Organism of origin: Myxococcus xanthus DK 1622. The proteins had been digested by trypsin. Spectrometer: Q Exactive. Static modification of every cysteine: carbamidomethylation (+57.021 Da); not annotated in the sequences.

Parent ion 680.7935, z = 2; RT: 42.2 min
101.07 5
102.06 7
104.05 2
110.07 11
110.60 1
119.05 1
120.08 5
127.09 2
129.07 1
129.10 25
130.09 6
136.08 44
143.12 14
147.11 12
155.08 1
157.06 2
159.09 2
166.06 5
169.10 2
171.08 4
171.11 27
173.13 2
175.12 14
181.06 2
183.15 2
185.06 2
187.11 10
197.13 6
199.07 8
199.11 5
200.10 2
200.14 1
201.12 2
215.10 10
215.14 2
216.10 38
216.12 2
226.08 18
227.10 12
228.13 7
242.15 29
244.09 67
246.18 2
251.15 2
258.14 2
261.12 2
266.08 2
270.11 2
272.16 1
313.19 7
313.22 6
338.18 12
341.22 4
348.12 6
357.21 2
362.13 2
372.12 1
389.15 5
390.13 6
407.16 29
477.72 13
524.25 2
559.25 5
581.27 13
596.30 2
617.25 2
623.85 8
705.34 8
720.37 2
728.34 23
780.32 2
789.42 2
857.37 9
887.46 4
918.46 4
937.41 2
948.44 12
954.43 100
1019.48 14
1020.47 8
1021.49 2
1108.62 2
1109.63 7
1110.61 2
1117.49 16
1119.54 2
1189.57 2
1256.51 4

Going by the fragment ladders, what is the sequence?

At charge 2+, a precursor m/z of 680.7935 gives a neutral mass of 1359.572 Da.

y ions in order from the C-terminus, measured from water plus a proton (19.018):
y1 175.12: +156.10 = R
y2 338.18: +163.06 = Y
y 524.25: +186.07 = a mass that would fit W, or A + D, or E + G
y 581.27: +57.02 = G
y 728.34: +147.07 = F
y 857.37: +129.03 = E
y 954.43: +97.06 = P
y 1117.49: +163.06 = Y
Taking the last y ion from MH+ leaves 243.09 = a mass that would fit D + Q, or E + N, or G + W

We read the b series from the N-terminus, starting from a proton (1.007):
b2 244.09: +243.08 = a mass that would fit D + Q, or E + N, or G + W
b3 407.16: +163.07 = Y
b 780.32: +373.16 = residues not identified by this step

These steps get as far as [gap 243.08]YPEFG[gap 186.07]YR, leaving the gaps open.

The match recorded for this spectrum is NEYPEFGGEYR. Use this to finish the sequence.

Gap 243.08 -> NE (243.086)
Gap 186.07 -> GE (186.064)
Calculated mass 1359.573 Da; observed 1359.572 Da.

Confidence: almost certain
Peak identities:
954.43 → y8+
244.09 → b2+
136.08 → imm(Y)
216.10 → a2+
407.16 → b3+
728.34 → y6+
226.08 → b2-H2O+
1117.49 → y9+
175.12 → y1+
581.27 → y5+
477.72 → y8++
227.10 → PE internal
338.18 → y2+
857.37 → y7+
102.06 → imm(E)
390.13 → b3-NH3+
120.08 → imm(F)
199.11 → PE-CO internal
389.15 → b3-H2O+
559.25 → y9++
261.12 → YP internal
617.25 → PEFGGE internal
937.41 → y8-NH3+
780.32 → b6+
524.25 → y4+